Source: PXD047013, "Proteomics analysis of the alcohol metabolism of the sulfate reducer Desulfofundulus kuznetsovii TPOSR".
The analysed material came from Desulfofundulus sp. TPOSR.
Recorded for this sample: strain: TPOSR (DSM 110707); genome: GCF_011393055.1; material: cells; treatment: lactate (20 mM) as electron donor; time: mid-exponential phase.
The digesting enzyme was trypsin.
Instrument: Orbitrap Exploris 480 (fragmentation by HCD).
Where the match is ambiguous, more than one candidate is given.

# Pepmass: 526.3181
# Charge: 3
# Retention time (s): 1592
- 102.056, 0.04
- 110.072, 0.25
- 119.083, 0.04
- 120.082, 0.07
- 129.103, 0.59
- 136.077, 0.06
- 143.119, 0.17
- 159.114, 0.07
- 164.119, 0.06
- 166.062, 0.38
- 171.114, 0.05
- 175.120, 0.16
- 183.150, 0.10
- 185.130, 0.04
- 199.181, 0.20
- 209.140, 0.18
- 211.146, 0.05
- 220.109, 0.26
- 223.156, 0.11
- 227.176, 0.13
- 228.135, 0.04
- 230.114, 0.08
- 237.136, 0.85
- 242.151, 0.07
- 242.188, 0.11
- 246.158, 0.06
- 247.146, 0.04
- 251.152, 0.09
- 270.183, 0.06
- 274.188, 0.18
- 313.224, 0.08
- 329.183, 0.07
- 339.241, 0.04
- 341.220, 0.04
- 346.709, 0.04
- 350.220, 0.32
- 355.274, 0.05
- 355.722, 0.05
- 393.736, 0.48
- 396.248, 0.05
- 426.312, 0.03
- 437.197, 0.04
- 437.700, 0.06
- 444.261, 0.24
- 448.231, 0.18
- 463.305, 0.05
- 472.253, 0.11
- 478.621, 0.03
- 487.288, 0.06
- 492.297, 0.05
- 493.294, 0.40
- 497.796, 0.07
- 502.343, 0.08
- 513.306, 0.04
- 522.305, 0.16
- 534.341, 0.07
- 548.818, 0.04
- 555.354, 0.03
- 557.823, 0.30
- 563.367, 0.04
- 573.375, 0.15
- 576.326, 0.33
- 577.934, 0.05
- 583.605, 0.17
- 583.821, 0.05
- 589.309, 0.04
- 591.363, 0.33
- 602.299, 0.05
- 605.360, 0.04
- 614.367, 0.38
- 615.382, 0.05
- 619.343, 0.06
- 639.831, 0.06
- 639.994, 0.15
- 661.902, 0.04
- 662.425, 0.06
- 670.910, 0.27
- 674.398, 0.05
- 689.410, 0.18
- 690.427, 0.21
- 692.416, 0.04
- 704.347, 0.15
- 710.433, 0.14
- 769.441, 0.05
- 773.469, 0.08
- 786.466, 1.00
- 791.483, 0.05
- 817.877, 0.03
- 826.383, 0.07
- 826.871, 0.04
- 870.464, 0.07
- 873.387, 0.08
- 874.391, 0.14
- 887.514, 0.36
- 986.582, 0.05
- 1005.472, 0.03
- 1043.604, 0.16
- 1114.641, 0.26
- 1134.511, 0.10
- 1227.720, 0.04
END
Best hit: VHILAGVTPLKSWR
ID confidence: confident, 99%
Other possibilities: none in contention
Modified residues: none
Theoretical neutral mass: 1575.9249 Da
Precursor mass error: +4.8 ppm
Neutral mass: 1575.932 Da
Order taken from the database: S12-W13
Peak assignments: H immonium at 110.072; y1 at 175.120; internal PL-CO at 183.150; internal LA at 185.130; internal IL-CO at 199.181; a2 at 209.140; internal PL at 211.146; internal HI-CO at 223.156; internal IL at 227.176; internal AGV at 228.135; b2 at 237.136; internal LAG at 242.151; internal LK at 242.188; internal HI at 251.152; internal AGVT at 329.183; internal PLK at 339.241; internal LAGV at 341.220; b3 at 350.220; y6 2+ at 393.736; b8 2+ at 396.248; y7 2+ at 444.261; y3 at 448.231; b4 at 463.305; y13 3+ at 493.294; y9 2+ at 522.305; b5 at 534.341; y10-H2O 2+ at 548.818; y10 2+ at 557.823; a6 at 563.367; y4 at 576.326; b6 at 591.363; y11-H2O 2+ at 605.360; y11 2+ at 614.367; y12-H2O 2+ at 661.902; y12 2+ at 670.910; y5 at 689.410; b7 at 690.427; y6-NH3 at 769.441; b8-H2O at 773.469; y6 at 786.466; b8 at 791.483; y7 at 887.514; y8 at 986.582; y9 at 1043.604; y10 at 1114.641; y11 at 1227.720